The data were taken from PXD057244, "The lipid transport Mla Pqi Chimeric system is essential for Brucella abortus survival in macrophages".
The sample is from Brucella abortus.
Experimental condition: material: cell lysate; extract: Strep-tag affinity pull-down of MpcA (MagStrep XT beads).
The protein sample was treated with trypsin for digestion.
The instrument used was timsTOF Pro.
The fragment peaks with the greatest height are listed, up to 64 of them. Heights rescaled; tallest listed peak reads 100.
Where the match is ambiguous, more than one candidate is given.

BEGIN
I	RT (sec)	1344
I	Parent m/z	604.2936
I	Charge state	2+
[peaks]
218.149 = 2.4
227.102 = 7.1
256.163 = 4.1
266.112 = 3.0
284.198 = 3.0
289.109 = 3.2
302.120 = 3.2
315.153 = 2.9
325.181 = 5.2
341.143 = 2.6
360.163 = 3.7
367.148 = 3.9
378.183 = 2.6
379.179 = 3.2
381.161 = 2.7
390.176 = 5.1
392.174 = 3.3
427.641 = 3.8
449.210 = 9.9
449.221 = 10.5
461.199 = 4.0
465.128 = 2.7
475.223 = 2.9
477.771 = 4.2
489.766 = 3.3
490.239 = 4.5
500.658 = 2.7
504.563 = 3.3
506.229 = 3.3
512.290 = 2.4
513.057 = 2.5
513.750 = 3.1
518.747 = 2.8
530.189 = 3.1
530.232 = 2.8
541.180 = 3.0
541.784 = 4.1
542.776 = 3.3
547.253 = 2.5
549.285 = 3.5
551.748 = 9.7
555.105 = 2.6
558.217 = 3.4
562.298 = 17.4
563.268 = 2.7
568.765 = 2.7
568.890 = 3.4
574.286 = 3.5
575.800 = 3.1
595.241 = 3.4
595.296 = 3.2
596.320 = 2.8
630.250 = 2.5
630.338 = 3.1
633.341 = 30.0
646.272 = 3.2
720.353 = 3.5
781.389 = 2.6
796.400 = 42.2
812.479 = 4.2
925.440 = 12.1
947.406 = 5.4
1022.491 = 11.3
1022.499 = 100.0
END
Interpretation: ANPEYALAC(cam)AK
Conf.: 99%
Mods: carbamidomethylation on C9 | Chemical formula: C52H82N14O17S | Error: +1.9 ppm | Bond coverage: 9 of 10 | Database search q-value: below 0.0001 | Species: Brucella abortus | Order not fixed by the main ion series: A10-K11
Assigned peaks: 218.149 is y2 | 378.183 is y3 | 449.221 is y4 | 562.298 is y5 | 633.341 is y6 | 796.400 is y7 | 925.440 is y8 | 1022.499 is y9 | 568.765 is y10^2+ | 646.272 is b6 | 266.112 is b3-NH3 | 558.217 is b5-NH3 | 595.296 is prec-H2O^2+ | 227.102 is int(PE) | 256.163 is int(ALA) | 341.143 is int(NPE) | 461.199 is int(PEYA) | 574.286 is int(PEYAL)